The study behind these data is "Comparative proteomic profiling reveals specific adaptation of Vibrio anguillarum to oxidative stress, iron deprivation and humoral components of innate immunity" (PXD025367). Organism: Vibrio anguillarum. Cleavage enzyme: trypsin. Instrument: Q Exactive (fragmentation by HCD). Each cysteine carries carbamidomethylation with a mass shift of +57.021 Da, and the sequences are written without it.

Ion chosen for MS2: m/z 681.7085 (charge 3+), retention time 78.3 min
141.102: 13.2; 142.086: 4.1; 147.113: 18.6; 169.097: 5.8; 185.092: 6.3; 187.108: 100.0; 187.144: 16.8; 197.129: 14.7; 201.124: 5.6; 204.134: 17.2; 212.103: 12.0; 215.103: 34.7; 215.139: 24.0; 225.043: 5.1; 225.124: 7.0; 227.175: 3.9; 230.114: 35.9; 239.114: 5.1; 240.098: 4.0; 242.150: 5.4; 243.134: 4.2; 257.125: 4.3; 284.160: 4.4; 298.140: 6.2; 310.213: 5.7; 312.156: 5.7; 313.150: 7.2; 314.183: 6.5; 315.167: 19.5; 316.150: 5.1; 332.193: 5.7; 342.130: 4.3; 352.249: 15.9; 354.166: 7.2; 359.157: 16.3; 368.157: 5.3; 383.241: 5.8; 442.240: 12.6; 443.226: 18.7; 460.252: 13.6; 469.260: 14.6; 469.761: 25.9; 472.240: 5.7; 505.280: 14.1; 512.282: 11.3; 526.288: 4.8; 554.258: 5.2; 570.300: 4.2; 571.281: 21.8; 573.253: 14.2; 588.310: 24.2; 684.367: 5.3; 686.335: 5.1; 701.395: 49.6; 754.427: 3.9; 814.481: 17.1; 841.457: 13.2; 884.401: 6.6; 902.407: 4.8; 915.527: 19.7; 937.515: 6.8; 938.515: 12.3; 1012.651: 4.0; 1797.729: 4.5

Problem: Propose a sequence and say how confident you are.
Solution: DVTQELESILTLLQQQGK, 0.99

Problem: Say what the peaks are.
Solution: 147.113 -> y1; 204.134 -> y2; 332.193 -> y3; 460.252 -> y4; 588.310 -> y5; 701.395 -> y6; 814.481 -> y7; 915.527 -> y8; 215.103 -> b2; 316.150 -> b3; 573.253 -> b5; 686.335 -> b6; 902.407 -> b8; 314.183 -> y3-H2O; 315.167 -> y3-NH3; 442.240 -> y4-H2O; 443.226 -> y4-NH3; 571.281 -> y5-NH3; 684.367 -> y6-NH3; 298.140 -> b3-H2O; 884.401 -> b8-H2O; 187.108 -> a2; 187.144 -> int LT-CO; 197.129 -> int LT-H2O; 201.124 -> int VT; 212.103 -> int TQ-H2O; 215.139 -> int LT; 225.124 -> int EL-H2O; 227.175 -> int IL; 230.114 -> int TQ; 242.150 -> int LQ; 243.134 -> int EL; 257.125 -> int QQ; 359.157 -> int TQE; 472.240 -> int TQEL